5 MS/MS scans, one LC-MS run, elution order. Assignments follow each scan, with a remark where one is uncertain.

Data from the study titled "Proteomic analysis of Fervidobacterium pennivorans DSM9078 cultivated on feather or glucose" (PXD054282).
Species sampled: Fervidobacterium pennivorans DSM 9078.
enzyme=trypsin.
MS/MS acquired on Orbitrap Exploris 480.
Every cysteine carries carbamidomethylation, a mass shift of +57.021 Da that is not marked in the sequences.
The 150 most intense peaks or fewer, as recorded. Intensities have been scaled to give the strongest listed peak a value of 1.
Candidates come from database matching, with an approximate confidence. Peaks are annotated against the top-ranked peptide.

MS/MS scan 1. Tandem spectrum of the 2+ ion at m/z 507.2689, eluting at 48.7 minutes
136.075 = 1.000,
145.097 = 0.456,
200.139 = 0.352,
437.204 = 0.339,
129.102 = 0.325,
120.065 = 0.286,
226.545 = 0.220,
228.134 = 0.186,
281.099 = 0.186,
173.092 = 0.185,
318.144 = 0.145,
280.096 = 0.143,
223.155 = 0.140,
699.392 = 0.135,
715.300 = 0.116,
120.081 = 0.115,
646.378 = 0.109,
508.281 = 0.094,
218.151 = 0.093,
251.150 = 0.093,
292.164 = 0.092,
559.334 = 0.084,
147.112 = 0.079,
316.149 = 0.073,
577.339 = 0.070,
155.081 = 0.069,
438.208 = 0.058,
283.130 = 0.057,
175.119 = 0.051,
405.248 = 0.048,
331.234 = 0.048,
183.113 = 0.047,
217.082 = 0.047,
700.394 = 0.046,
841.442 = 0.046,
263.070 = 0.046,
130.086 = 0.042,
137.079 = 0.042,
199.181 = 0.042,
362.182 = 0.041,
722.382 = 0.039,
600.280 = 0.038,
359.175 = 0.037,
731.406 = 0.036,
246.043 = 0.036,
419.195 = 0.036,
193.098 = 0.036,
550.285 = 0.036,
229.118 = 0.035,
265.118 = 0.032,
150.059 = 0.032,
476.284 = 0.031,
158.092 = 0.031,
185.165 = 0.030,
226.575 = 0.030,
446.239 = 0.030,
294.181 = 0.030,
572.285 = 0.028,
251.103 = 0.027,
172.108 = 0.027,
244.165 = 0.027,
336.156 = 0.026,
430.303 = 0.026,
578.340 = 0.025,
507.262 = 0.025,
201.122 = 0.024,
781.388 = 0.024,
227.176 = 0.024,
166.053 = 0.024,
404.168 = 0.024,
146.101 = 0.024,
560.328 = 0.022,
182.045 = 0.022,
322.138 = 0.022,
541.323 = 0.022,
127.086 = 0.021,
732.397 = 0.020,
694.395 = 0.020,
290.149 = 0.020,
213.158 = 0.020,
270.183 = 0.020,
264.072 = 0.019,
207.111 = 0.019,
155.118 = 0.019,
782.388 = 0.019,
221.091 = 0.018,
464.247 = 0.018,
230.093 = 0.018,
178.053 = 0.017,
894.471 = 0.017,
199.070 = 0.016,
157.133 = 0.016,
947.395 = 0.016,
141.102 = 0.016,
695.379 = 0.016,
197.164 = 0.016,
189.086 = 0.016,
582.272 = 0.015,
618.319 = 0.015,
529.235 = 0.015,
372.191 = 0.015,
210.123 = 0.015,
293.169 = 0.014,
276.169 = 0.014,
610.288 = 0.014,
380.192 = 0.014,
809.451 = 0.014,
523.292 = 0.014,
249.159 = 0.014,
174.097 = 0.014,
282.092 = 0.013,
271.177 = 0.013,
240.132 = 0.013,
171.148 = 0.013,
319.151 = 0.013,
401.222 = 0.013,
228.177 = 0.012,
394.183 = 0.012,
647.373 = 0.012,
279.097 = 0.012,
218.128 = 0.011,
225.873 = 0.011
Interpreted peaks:
120.065 → y1 +T
283.130 → y2 +Y
437.204 → y4 +PG
550.285 → y5 +I
841.442 → y7 +YK
173.092 → b2 +TA
336.156 → b3 +Y
464.247 → b4 +K
577.339 → b5 +I
731.406 → b7 +PG
894.471 → b8 +Y
265.118 → y2-H2O
322.138 → y3-H2O
419.195 → y4-H2O
155.081 → b2-H2O
318.144 → b3-H2O
446.239 → b4-H2O
559.334 → b5-H2O
145.097 → a2
193.098 → int GY-CO
221.091 → int GY
292.164 → int YK
405.248 → int YKI
476.284 → int AYKI
136.075 → imm Y
137.079 → imm Y 13C
146.101 → a2 13C
174.097 → b2 13C
293.169 → int YK 13C
438.208 → y4 13C
578.340 → b5 13C
Peptide matches: {"TAYKIPGYT": "very strong, 98%"}

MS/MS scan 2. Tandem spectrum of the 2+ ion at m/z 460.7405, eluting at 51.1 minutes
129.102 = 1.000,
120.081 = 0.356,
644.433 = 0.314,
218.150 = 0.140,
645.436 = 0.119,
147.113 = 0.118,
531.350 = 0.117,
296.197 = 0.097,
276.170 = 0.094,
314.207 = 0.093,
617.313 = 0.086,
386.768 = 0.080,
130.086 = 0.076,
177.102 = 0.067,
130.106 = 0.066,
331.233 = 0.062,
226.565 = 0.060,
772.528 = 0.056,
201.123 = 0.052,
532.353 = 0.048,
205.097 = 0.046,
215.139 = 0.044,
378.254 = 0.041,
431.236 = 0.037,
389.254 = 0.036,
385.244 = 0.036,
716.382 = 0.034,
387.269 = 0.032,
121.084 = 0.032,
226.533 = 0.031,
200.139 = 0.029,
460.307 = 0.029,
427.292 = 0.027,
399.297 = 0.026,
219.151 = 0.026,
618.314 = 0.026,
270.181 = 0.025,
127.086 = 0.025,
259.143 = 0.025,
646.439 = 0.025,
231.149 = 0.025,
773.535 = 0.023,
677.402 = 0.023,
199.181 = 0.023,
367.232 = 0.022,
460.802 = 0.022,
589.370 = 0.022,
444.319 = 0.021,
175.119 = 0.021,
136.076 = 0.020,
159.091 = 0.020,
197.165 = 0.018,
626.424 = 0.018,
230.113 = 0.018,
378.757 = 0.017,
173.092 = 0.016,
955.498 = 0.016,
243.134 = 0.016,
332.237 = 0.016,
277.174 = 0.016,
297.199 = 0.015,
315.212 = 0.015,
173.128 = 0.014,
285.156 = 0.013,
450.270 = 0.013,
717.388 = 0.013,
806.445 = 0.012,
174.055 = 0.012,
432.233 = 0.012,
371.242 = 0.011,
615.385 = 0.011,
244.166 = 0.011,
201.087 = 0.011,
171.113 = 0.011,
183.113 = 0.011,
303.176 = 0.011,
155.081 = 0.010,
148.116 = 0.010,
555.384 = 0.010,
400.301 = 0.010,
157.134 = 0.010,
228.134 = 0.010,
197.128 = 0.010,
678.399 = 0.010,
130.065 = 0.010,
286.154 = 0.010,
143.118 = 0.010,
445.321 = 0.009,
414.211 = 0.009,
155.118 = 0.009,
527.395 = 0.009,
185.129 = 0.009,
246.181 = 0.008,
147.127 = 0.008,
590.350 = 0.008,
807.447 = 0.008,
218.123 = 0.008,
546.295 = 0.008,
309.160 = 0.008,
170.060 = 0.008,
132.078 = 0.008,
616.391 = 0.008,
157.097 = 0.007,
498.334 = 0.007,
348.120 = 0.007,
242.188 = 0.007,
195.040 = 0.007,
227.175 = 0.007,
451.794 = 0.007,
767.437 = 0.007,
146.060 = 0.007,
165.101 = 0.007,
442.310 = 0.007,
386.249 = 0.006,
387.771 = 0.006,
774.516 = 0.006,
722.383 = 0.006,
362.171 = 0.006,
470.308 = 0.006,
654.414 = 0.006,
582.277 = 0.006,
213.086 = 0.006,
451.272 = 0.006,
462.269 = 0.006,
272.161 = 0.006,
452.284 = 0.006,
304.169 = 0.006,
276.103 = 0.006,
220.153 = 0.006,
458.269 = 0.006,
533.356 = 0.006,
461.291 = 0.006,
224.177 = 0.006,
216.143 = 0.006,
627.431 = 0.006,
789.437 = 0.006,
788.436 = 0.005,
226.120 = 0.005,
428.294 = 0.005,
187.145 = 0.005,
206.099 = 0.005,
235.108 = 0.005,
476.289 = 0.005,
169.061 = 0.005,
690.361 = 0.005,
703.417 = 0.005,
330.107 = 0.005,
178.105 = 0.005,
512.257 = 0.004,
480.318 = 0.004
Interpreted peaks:
175.119 → y1 +R
303.176 → y3 +GA
431.236 → y4 +Q
617.313 → y5 +W
309.160 → y5^2
716.382 → y6 +V
432.233 → y7^2 +F
205.097 → b2 +GF
304.169 → b3 +V
414.211 → y4-NH3
286.154 → b3-H2O
177.102 → a2
276.170 → a3
120.081 → imm F
159.091 → imm W
121.084 → imm F 13C
178.105 → a2 13C
206.099 → b2 13C
277.174 → a3 13C
618.314 → y5 13C
717.388 → y6 13C
Peptide matches: {"GFVWQGAR": "strong, 85%"}

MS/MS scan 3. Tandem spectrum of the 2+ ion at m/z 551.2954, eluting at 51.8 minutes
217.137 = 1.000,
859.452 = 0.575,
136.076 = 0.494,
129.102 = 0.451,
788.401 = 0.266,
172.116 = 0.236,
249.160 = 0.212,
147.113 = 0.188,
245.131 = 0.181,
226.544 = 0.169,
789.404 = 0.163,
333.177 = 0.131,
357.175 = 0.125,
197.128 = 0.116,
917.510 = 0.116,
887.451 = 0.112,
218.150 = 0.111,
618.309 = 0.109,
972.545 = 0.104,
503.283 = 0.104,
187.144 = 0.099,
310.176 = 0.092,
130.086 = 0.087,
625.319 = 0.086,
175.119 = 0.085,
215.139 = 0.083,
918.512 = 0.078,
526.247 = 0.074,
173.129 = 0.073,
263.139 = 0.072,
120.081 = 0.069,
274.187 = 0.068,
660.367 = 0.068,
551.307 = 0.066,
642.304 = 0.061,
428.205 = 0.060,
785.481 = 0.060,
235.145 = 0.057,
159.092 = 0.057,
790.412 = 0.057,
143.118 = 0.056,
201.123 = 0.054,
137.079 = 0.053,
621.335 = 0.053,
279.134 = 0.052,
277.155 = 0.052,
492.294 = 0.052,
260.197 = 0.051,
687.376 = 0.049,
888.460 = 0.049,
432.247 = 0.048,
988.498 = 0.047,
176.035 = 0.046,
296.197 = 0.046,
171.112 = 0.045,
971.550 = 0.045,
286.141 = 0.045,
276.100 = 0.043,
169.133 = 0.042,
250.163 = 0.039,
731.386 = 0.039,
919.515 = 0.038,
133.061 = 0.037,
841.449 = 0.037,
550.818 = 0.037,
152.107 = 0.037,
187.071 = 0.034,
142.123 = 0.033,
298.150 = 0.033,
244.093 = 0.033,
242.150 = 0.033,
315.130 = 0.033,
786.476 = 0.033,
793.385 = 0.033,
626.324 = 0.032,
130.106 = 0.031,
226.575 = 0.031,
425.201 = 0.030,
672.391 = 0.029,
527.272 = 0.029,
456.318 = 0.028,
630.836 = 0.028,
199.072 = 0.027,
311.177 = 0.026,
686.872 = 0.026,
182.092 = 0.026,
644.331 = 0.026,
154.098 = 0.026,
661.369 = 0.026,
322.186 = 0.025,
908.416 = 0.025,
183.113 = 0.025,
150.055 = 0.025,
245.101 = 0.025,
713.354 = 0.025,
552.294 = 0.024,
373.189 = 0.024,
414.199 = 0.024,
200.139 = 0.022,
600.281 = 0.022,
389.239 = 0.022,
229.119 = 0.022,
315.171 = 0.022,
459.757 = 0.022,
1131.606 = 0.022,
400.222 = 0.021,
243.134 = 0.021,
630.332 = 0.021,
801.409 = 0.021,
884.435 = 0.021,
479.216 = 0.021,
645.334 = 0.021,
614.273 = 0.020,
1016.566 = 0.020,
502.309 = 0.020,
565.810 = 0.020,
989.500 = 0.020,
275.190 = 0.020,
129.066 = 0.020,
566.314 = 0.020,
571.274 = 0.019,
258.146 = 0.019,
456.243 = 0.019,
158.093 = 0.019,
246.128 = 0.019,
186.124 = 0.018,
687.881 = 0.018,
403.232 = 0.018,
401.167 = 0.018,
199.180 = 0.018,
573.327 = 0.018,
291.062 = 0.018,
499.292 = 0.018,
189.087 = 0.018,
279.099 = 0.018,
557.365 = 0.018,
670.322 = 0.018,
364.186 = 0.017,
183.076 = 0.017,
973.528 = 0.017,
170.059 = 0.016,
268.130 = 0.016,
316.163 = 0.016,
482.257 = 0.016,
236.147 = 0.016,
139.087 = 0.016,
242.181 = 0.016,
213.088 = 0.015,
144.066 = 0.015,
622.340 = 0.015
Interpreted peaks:
147.113 → y1 +K
310.176 → y2 +Y
425.201 → y3 +D
526.247 → y4 +T
625.319 → y5 +V
887.451 → y7 +VY
988.498 → y8 +T
215.139 → b2 +LT
129.102 → y1-H2O
130.086 → y1-NH3
197.128 → b2-H2O
296.197 → b3-H2O
187.144 → a2
136.076 → imm Y
130.106 → y1-H2O 13C
137.079 → imm Y 13C
311.177 → y2 13C
626.324 → y5 13C
888.460 → y7 13C
989.500 → y8 13C
Peptide matches: {"LTVYVTDYK": "strong, 95%"}

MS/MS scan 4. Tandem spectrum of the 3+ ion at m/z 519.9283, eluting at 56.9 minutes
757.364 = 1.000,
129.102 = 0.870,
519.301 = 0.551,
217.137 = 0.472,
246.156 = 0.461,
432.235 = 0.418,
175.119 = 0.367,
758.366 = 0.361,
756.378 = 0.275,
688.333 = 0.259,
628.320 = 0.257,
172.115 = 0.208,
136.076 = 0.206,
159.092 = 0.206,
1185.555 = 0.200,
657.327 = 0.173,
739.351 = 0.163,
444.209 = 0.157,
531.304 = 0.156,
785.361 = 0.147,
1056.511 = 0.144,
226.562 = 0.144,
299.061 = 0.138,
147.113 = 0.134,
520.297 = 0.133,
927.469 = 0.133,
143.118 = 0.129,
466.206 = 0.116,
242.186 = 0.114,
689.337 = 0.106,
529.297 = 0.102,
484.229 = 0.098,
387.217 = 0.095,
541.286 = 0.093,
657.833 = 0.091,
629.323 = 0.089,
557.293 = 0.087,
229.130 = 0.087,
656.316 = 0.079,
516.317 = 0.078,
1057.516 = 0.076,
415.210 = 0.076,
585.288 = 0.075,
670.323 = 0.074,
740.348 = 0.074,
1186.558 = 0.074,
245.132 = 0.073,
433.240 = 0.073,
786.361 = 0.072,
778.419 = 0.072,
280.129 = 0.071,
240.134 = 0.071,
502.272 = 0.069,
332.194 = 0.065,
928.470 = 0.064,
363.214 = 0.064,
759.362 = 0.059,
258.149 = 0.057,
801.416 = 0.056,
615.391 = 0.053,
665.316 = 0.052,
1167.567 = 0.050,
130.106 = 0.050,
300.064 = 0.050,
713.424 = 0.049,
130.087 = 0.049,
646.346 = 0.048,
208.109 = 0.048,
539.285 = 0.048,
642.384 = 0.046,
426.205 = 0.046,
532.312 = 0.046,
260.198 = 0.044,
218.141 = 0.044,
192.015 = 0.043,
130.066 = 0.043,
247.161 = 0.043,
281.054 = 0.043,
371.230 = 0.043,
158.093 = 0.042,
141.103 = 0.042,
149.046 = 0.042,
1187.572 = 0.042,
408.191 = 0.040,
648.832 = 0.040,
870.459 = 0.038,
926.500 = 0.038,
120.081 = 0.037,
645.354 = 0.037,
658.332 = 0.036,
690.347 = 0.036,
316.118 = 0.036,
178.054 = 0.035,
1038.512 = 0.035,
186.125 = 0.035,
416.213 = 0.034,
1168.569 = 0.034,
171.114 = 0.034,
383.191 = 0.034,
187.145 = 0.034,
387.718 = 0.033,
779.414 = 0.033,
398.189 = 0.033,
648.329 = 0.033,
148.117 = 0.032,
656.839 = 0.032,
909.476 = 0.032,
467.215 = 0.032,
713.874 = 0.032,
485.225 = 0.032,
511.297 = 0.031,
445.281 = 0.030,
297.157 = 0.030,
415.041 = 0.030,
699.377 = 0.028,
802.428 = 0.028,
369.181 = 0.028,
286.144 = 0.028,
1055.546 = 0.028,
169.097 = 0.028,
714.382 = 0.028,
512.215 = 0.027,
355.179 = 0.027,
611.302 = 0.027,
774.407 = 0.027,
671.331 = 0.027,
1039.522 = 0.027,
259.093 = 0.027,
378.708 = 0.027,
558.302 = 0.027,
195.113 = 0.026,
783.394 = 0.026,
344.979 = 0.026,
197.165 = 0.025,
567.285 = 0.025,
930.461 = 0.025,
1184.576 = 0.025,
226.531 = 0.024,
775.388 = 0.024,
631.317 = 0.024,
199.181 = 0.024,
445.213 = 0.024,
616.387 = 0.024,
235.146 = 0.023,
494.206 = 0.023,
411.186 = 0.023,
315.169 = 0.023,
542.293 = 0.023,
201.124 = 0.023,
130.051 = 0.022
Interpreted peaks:
175.119 → y1 +R
246.156 → y2 +A
432.235 → y3 +W
531.304 → y4 +V
628.320 → y5 +N[Ammonia-loss]
757.364 → y6 +E
927.469 → y8 +GI
1056.511 → y9 +E
1185.555 → y10 +E
657.327 → y11^2 +K
713.874 → y12^2 +L
245.132 → b2 +ML
502.272 → b4 +KE
631.317 → b5 +E
688.333 → b6 +G
801.416 → b7 +I
930.461 → b8 +E
158.093 → y1-NH3
229.130 → y2-NH3
415.210 → y3-NH3
208.109 → y3-NH3^2
739.351 → y6-H2O
648.329 → y11-H2O^2
670.323 → b6-H2O
217.137 → a2
143.118 → int GI-CO
171.114 → int GI
242.186 → int LK
259.093 → int EE
371.230 → int LKE
444.209 → int KEEG
512.215 → int EN[Ammonia-loss]VW
159.092 → imm W
218.141 → a2 13C
247.161 → y2 13C
416.213 → y3-NH3 13C
433.240 → y3 13C
445.213 → int KEEG 13C
532.312 → y4 13C
629.323 → y5 13C
648.832 → y11-H2O^2 13C
657.833 → y11^2 13C
658.332 → y11^2 13C2
671.331 → b6-H2O 13C
689.337 → b6 13C
714.382 → y12^2 13C
740.348 → y6-H2O 13C
758.366 → y6 13C
928.470 → y8 13C
1057.516 → y9 13C
1186.558 → y10 13C
Peptide matches: {"MLKEEGIEN[Ammonia-loss]VWAR": "moderate, 75%"}

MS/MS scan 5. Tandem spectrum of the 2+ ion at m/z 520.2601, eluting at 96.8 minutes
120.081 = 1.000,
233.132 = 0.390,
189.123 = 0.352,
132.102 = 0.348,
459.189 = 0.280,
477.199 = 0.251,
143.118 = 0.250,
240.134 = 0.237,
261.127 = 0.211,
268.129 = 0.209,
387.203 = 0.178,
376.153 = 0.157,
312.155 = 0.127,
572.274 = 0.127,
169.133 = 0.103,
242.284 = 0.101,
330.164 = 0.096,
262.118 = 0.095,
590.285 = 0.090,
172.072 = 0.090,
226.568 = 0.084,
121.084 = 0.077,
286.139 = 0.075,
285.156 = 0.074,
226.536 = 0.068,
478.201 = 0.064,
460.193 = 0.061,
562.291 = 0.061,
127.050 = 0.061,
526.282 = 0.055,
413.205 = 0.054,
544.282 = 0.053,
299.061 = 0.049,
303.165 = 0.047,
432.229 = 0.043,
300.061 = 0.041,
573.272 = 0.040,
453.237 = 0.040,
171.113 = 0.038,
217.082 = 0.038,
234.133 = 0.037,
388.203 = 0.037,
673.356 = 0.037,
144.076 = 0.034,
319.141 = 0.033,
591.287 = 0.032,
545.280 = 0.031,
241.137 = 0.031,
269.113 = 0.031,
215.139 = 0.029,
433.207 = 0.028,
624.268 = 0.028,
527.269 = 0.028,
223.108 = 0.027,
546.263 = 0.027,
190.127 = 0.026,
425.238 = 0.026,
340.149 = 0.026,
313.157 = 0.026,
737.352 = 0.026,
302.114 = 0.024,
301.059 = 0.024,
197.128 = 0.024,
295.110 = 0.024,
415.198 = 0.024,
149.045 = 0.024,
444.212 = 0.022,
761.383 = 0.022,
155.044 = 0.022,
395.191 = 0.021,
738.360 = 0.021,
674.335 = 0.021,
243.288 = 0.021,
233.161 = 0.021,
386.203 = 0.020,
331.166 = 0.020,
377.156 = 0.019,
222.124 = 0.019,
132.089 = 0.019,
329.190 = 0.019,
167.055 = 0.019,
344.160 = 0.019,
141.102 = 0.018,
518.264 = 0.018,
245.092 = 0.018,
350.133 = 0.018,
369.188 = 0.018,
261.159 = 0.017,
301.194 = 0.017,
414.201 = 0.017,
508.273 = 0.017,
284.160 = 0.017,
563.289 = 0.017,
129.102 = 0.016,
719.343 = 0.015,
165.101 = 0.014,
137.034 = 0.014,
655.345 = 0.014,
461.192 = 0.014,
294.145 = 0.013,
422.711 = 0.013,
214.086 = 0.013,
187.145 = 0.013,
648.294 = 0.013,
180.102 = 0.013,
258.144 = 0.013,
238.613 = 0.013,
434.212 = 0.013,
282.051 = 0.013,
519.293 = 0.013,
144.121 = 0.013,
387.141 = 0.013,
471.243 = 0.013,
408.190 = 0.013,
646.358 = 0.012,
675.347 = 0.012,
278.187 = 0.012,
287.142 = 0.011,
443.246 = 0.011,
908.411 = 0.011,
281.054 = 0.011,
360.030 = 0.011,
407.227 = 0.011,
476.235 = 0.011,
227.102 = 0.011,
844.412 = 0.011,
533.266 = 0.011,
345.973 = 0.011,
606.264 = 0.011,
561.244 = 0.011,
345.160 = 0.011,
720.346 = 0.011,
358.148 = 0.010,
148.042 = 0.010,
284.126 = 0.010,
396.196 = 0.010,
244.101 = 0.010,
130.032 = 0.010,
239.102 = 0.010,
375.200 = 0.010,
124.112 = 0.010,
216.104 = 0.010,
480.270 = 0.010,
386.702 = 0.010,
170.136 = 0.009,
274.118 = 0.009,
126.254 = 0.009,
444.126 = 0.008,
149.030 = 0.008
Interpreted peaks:
132.102 → y1 +L
189.123 → y2 +G
303.165 → y3 +N
261.127 → b2 +M[Oxidation]I
376.153 → b3 +D
477.199 → b4 +T
590.285 → b5 +L
737.352 → b6 +F
908.411 → b8 +NG
171.113 → y2-H2O
285.156 → y3-H2O
286.139 → y3-NH3
433.207 → y4-NH3
646.358 → y6-H2O
761.383 → y7-H2O
197.128 → b2-CH4SO
312.155 → b3-CH4SO
413.205 → b4-CH4SO
459.189 → b4-H2O
526.282 → b5-CH4SO
572.274 → b5-H2O
673.356 → b6-CH4SO
719.343 → b6-H2O
233.132 → a2
562.291 → a5
144.076 → int NG-CO
172.072 → int NG
187.145 → int TL-CO
215.139 → int TL
217.082 → int DT
261.159 → int LF
262.118 → int FN
319.141 → int FNG
330.164 → int IDT
375.200 → int LFN
443.246 → int IDTL
120.081 → imm F
121.084 → imm F 13C
190.127 → y2 13C
234.133 → a2 13C
287.142 → y3-NH3 13C
313.157 → b3-CH4SO 13C
331.166 → int IDT 13C
377.156 → b3 13C
434.212 → y4-NH3 13C
460.193 → b4-H2O 13C
461.192 → b4-H2O 13C2
478.201 → b4 13C
563.289 → a5 13C
573.272 → b5-H2O 13C
591.287 → b5 13C
720.346 → b6-H2O 13C
738.360 → b6 13C
Peptide matches: {"M[Oxidation]IDTLFNGL": "very strong, 99%"}